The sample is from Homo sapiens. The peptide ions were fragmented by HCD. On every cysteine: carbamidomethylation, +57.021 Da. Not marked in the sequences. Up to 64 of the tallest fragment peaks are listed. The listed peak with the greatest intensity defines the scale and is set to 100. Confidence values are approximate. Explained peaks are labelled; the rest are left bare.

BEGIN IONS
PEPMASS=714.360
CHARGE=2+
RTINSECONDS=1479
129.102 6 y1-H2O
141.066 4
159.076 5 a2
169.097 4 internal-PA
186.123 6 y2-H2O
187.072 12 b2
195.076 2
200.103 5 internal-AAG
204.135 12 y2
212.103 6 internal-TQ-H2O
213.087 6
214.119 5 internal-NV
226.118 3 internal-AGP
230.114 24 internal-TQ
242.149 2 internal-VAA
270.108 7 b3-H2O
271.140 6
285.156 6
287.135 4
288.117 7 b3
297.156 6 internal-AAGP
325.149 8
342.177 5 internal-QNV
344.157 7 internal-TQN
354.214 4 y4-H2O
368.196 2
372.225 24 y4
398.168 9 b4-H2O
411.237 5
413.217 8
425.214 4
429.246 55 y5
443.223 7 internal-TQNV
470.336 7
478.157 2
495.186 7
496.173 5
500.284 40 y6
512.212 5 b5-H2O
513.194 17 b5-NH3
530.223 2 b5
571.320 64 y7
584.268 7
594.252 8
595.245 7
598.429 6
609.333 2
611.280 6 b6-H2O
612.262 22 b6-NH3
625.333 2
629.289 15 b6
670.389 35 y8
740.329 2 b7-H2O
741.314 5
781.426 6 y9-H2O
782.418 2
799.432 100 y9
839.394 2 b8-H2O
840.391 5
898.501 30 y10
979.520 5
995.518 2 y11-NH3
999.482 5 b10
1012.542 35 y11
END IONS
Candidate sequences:
1. GETQNVEVAAGPAGK [0.99]
Monoisotopic mass: 1426.7052 Da; Share of listed intensity explained: 83%; Cleavages seen: 11 of 14; Source protein: Spliceosome associated factor 3, U4/U6 recycling protein (SART3, Q15020); Residues: 655-669; Observed mass: 1426.705 Da; Residues the ladder does not order: G1-E2, P12-A13, G14-K15